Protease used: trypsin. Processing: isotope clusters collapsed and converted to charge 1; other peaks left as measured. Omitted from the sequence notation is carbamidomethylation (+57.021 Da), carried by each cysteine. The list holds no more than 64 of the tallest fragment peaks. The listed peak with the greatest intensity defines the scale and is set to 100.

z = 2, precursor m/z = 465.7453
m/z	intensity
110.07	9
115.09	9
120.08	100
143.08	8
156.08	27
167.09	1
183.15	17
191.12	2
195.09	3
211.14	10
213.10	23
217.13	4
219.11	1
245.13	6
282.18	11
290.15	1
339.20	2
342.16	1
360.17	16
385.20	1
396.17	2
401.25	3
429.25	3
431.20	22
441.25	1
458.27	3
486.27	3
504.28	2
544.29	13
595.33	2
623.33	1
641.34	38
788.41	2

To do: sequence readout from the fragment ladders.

Precursor m/z 465.7453, charge 2+, neutral mass 929.476 Da.

y-ion series, C-terminus onward, starting at 19.018 (water plus a proton):
y1 156.08: +137.06 = H
y2 213.10: +57.02 = G
y3 360.17: +147.07 = F
y4 431.20: +71.03 = A
y5 544.29: +113.09 = L/I
y6 641.34: +97.05 = P
y7 788.41: +147.07 = F
Last y ion to whole peptide (MH+): 142.07 = perhaps A + A

b ladder, read from the N-terminal end, beginning with a proton (1.007):
b2 143.08: +142.07 = perhaps A + A
b3 290.15: +147.07 = F

These singly charged ions give only part of the sequence: [gap 142.07]FPLAFGH. Each L may be isoleucine.

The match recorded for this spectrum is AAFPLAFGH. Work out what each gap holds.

142.07 = AA (calculated 142.074)
Calculated mass 929.476 Da; observed 929.476 Da.

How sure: confident
Interpreted peaks: {"156.08": "y1", "213.10": "y2", "360.17": "y3", "431.20": "y4", "544.29": "y5", "641.34": "y6", "788.41": "y7", "143.08": "b2", "290.15": "b3", "195.09": "y2-H2O", "342.16": "y3-H2O", "115.09": "a2", "183.15": "int PL-CO", "191.12": "int AF-CO", "211.14": "int PL", "217.13": "int FP-CO", "219.11": "int AF", "245.13": "int FP", "282.18": "int PLA", "429.25": "int AFPL", "486.27": "int PLAFG", "110.07": "imm H", "120.08": "imm F"}